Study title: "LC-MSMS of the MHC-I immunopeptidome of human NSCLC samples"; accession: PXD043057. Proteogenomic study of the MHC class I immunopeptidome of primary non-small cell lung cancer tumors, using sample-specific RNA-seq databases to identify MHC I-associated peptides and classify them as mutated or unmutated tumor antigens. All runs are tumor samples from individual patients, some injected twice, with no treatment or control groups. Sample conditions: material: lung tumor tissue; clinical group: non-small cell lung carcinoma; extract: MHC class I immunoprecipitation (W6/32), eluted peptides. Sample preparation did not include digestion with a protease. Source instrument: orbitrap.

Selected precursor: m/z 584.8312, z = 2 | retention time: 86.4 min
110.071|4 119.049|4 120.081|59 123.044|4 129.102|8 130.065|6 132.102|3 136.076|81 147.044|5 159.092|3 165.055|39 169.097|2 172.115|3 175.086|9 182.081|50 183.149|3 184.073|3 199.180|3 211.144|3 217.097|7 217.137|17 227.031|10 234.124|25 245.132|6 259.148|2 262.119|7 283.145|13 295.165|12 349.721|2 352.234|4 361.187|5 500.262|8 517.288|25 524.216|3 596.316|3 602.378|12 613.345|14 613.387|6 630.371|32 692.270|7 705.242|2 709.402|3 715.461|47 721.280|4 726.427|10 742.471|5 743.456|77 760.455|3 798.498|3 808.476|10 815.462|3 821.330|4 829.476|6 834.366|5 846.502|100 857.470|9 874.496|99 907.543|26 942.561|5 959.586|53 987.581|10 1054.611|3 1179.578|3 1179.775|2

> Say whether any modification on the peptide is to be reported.
No, there is none to report.

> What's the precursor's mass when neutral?
M = (m/z − 1.00728) × 2 = 1167.648 Da.

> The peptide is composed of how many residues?
The peptide has 9 residues.

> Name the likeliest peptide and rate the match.
  NFVRLLMLY: high

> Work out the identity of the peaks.
120.081 -> imm F; 136.076 -> imm Y; 182.081 -> y_1; 217.137 -> internal LM-CO; 234.124 -> a_2; 245.132 -> internal LM; 259.148 -> b_4 2+; 262.119 -> b_2; 295.165 -> y_2; 361.187 -> b_3; 500.262 -> b_4-NH3; 517.288 -> b_4; 602.378 -> a_5; 613.345 -> b_5-NH3; 630.371 -> b_5; 715.461 -> a_6; 726.427 -> b_6-NH3; 743.456 -> b_6; 808.476 -> y_6; 846.502 -> a_7; 857.470 -> b_7-NH3; 874.496 -> b_7; 907.543 -> y_7; 959.586 -> a_8; 987.581 -> b_8; 1054.611 -> y_8

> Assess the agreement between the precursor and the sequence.
+0.4 ppm, based on a calculated m/z of 584.8310.